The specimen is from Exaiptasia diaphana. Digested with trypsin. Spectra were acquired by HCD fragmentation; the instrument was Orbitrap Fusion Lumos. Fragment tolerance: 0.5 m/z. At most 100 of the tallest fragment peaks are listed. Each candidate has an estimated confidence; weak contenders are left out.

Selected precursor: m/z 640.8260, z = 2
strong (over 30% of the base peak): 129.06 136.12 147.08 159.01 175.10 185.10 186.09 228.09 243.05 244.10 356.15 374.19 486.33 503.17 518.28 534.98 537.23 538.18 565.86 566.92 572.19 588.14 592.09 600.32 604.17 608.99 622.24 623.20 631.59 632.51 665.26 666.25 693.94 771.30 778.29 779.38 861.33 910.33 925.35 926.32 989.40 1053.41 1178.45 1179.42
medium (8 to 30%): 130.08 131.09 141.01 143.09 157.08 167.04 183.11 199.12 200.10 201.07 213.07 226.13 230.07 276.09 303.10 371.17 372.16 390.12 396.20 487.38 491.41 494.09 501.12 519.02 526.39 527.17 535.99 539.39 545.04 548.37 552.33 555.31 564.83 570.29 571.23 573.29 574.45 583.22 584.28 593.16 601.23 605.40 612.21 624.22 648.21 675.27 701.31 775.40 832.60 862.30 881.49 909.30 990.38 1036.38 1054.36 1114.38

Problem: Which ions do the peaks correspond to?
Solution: 175.10 y1 | 303.10 y2 | 374.19 y3 | 537.23 y4 | 665.26 y5 | 778.29 y6 | 925.35 y7 | 1053.41 y8 | 584.28 y9++ | 228.09 b2 | 356.15 b3 | 503.17 b4 | 157.08 y1-H2O | 648.21 y5-NH3 | 631.59 precursor-H2O++ | 136.12 imm(Y) | 538.18 y4 iso1 | 666.25 y5 iso1 | 779.38 y6 iso1 | 926.32 y7 iso1 | 1054.36 y8 iso1

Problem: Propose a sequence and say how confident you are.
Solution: INQM(+15.99)IQYAQR (confident, 99%)

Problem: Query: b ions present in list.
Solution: b2, b3 and b4.